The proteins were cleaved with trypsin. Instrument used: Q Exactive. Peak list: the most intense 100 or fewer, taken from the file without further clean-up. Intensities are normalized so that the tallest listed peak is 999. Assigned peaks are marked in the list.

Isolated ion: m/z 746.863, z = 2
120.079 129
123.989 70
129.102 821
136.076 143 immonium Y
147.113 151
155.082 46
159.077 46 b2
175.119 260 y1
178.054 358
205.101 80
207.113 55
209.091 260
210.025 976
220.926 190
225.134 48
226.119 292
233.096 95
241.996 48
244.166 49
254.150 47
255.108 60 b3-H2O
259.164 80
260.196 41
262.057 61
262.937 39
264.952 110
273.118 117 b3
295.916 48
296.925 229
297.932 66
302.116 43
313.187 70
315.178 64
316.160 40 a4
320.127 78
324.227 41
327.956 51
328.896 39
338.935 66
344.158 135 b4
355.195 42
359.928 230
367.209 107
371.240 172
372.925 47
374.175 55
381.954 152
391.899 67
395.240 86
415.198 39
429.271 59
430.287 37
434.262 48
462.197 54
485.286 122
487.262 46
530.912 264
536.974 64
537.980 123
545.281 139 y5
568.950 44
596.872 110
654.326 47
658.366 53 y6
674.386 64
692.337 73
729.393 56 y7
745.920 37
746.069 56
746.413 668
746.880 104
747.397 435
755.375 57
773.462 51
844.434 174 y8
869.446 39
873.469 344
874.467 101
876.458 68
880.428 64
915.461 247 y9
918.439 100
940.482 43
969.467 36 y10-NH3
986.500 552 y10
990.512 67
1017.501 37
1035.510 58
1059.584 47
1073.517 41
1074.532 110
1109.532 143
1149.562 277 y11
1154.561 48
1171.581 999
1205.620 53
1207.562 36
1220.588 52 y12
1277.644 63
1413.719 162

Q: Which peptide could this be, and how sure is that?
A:
  ASNAYAAS(+27.99)ALGQANR | 0.90

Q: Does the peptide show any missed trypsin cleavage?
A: Zero.

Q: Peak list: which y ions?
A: y1, y5, y6, y7, y8, y9, y10, y11 and y12.

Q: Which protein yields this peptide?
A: Curli production assembly/transport component CsgG (MELA_01068, A0A564ZHC2), residues 161 to 175.